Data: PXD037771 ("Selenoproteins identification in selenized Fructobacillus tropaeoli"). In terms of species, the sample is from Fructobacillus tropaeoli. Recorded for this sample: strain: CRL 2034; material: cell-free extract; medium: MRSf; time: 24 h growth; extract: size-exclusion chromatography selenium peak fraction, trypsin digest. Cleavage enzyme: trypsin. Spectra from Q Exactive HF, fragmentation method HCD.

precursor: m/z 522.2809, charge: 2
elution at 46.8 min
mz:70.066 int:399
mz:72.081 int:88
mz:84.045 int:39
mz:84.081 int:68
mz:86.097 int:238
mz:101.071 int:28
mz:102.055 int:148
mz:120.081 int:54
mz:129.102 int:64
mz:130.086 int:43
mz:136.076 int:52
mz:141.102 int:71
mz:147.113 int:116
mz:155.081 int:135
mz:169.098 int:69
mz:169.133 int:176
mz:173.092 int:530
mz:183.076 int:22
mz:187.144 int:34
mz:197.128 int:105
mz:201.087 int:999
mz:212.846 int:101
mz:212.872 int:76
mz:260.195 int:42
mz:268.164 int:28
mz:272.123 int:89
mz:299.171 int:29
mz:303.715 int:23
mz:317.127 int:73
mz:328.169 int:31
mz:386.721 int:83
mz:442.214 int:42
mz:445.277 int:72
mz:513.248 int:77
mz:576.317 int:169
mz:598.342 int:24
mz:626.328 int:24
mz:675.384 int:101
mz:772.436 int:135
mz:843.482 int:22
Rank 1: AEAPVMNALK
Confidence: confident, 99%
Mods: none; Molecular formula: C45H78N12O14S; Theoretical neutral mass: 1042.5481 Da; Error: -0.8 ppm; Share of listed intensity explained: 89%; Protein: Chaperone protein DnaK (dnaK, A0ABN9YJH5); Location: 287-296; Stretches of unproven order: A1-E2, N7-A8
Assigned peaks:
mz:70.066 int:399 [imm. P]
mz:72.081 int:88 [imm. V]
mz:84.045 int:39 [imm. E-H2O]
mz:84.081 int:68 [imm. K-NH3]
mz:86.097 int:238 [imm. L/I]
mz:101.071 int:28 [n/a]
mz:102.055 int:148 [imm. E]
mz:120.081 int:54 [n/a]
mz:129.102 int:64 [y1-H2O]
mz:130.086 int:43 [y1-NH3]
mz:136.076 int:52 [n/a]
mz:141.102 int:71 [int(AP-CO)]
mz:147.113 int:116 [y1]
mz:155.081 int:135 [n/a]
mz:169.098 int:69 [int(AP)]
mz:169.133 int:176 [int(PV-CO)]
mz:173.092 int:530 [a2]
mz:183.076 int:22 [b2-H2O]
mz:187.144 int:34 [n/a]
mz:197.128 int:105 [int(PV)]
mz:201.087 int:999 [b2]
mz:212.846 int:101 [n/a]
mz:212.872 int:76 [n/a]
mz:260.195 int:42 [y2]
mz:268.164 int:28 [int(APV)]
mz:272.123 int:89 [b3]
mz:299.171 int:29 [int(NAL)]
mz:303.715 int:23 [n/a]
mz:317.127 int:73 [int(MNA)]
mz:328.169 int:31 [int(PVM)]
mz:386.721 int:83 [y7++]
mz:442.214 int:42 [int(PVMN)]
mz:445.277 int:72 [y4]
mz:513.248 int:77 [int(PVMNA)]
mz:576.317 int:169 [y5]
mz:598.342 int:24 [n/a]
mz:626.328 int:24 [int(PVMNAL)]
mz:675.384 int:101 [y6]
mz:772.436 int:135 [y7]
mz:843.482 int:22 [y8]